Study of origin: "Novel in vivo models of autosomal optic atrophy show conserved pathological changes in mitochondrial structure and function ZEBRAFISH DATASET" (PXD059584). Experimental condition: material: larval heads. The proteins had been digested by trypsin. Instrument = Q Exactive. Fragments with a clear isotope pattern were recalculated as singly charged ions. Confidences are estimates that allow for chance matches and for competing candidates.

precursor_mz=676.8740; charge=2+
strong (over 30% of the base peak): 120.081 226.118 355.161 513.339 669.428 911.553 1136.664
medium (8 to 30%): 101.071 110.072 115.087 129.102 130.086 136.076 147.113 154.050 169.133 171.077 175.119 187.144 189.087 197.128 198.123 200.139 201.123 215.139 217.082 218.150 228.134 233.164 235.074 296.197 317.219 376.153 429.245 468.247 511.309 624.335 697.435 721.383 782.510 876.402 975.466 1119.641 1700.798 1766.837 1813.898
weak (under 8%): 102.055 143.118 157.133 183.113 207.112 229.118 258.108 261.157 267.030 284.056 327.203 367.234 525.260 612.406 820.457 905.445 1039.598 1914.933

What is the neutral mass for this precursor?
Multiplying (m/z − 1.00728) by 2 gives a neutral mass of 1351.733 Da.

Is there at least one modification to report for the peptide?
Negative.

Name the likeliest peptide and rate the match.
SEPQELGVPVVAK
Conf.: secure

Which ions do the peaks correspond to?
- 101.07: imm(Q)
- 102.06: imm(E)
- 129.10: y1-H2O
- 130.09: y1-NH3
- 147.11: y1
- 169.13: internal-VP-CO
- 189.09: a2
- 197.13: internal-VP
- 198.12: internal-PQ-CO
- 200.14: y2-H2O
- 201.12: y2-NH3
- 217.08: b2
- 218.15: y2
- 226.12: internal-PQ
- 258.11: internal-QE
- 296.20: internal-VPV
- 317.22: y3
- 355.16: internal-EPQ
- 367.23: internal-LGVP
- 468.25: internal-PQEL
- 511.31: y10-H2O²⁺
- 513.34: y5
- 612.41: y6
- 624.34: internal-PQELGV
- 669.43: y7
- 782.51: y8
- 911.55: y9
- 1119.64: y11-NH3
- 1136.66: y11

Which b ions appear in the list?
b2.